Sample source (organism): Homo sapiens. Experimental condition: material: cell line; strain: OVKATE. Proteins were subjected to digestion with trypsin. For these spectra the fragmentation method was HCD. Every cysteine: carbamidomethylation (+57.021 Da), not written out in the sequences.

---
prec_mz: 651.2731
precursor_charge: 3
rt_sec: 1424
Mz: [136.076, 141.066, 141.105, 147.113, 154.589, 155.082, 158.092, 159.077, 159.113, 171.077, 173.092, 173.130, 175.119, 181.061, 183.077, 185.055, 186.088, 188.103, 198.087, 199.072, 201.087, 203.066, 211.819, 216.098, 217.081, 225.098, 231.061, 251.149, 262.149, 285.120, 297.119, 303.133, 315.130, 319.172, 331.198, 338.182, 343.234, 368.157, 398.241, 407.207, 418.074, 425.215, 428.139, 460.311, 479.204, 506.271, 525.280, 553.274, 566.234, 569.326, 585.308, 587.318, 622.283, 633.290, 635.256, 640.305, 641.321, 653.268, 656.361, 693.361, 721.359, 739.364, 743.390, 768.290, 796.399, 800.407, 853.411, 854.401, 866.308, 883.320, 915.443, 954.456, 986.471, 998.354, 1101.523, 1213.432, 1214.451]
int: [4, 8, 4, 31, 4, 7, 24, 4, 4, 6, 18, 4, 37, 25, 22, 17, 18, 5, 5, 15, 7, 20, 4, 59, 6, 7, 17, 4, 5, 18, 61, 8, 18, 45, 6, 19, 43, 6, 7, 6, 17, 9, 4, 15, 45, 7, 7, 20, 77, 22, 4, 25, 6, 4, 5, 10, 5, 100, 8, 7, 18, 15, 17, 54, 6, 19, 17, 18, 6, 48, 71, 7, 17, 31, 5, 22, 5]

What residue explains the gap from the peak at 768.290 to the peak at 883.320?
The distance between the peaks is 115.030, which fits the residue mass of aspartate (D), 115.027.

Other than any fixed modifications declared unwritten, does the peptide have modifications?
None to report.

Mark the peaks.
{"175.119": "y1", "262.149": "y2", "319.172": "y3", "479.204": "y4", "566.234": "y5", "653.268": "y6", "768.290": "y7", "883.320": "y8", "998.354": "y9", "1213.432": "y12", "216.098": "b2", "303.133": "b3", "553.274": "b5", "640.305": "b6", "739.364": "b7", "796.399": "b8", "853.411": "b9", "954.456": "b10", "158.092": "y1-NH3", "635.256": "y6-H2O", "866.308": "y8-NH3", "198.087": "b2-H2O", "199.072": "b2-NH3", "285.120": "b3-H2O", "622.283": "b6-H2O", "721.359": "b7-H2O", "188.103": "a2", "525.280": "a5", "141.066": "GT-H2O internal", "159.077": "GT internal", "185.055": "DS-H2O internal", "203.066": "DS internal", "217.081": "TD internal", "225.098": "HS internal", "231.061": "DD internal", "251.149": "LH internal", "338.182": "SLH internal", "425.215": "SLHS internal"}

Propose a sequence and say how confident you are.
SQSLHSVGGTDDDSSCGSR, 99%

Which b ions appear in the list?
b2, b3, b5, b6, b7, b8, b9 and b10.